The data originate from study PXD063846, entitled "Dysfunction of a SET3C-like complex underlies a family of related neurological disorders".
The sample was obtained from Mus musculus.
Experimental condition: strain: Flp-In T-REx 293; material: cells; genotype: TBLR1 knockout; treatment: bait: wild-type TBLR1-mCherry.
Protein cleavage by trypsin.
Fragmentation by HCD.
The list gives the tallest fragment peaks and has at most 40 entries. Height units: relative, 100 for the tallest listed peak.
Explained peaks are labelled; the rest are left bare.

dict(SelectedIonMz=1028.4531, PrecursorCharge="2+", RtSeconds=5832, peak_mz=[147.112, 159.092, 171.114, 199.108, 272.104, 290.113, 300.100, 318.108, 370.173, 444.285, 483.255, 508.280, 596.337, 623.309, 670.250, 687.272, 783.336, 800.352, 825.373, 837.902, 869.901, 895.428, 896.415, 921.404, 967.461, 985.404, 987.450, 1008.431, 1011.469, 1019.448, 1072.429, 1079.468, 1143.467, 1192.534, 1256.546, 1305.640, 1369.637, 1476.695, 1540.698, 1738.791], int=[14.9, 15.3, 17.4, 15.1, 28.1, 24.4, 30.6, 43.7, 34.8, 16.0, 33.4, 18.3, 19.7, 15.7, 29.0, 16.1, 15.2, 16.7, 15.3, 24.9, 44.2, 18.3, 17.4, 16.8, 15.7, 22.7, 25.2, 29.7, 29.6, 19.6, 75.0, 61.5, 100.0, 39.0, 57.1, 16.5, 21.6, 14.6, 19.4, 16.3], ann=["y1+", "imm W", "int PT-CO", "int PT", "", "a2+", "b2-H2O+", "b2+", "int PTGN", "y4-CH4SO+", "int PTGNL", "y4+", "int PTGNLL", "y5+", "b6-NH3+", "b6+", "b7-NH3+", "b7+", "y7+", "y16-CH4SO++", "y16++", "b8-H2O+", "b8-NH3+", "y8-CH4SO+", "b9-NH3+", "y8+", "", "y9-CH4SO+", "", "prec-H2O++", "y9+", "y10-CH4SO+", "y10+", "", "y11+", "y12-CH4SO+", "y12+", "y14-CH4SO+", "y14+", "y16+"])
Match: W(ox)DPTGNLLASC(cam)SDDM(ox)TLK
Certainty: leaning, 75%
Precursor neutral mass: 2054.892 Da